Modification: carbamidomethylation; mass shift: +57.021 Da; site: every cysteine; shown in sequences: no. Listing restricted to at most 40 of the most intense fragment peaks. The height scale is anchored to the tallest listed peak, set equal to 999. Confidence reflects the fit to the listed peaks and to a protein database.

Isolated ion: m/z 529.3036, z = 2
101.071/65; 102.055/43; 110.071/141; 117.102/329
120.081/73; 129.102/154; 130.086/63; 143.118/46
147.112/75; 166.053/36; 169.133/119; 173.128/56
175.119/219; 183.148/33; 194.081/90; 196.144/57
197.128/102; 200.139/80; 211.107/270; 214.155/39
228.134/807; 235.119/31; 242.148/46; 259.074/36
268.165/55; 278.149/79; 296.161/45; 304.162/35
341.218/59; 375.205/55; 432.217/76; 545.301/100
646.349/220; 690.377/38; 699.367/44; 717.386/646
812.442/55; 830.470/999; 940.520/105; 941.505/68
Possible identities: {"VQIATLQER": "secure"}
Modified residues: none | Monoisotopic mass: 1056.5928 Da | Precursor error: -0.1 ppm | Bonds covered: 7 of 8 | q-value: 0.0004 | Protein match: Ebp2 protein (DASC09_060990, A0AAV5QVX1) | Observed mass: 1056.593 Da | Order not shown by the fragments: V1-Q2
What each peak is:
* 175.119 = y1
* 304.162 = y2
* 432.217 = y3
* 545.301 = y4
* 646.349 = y5
* 717.386 = y6
* 830.470 = y7
* 228.134 = b2
* 341.218 = b3
* 699.367 = y6-H2O
* 940.520 = y8-H2O
* 941.505 = y8-NH3
* 211.107 = b2-NH3
* 200.139 = a2
* 214.155 = int QI-CO
* 242.148 = int QI
* 101.071 = imm(Q)
* 102.055 = imm(E)

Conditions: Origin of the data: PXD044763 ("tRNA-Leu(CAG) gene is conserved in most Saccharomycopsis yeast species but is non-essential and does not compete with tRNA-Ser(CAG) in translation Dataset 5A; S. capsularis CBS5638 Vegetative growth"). The sample was sourced from Saccharomycopsis capsularis. Recorded for this sample: strain: CBS5638; material: cells; time: 3 days (vegetative growth); medium: YPD agar. Proteins were cut into peptides with trypsin. Tandem mass spectra were obtained on Q Exactive. Fragment peaks have been charge-reduced to 1+ wherever their charge could be determined.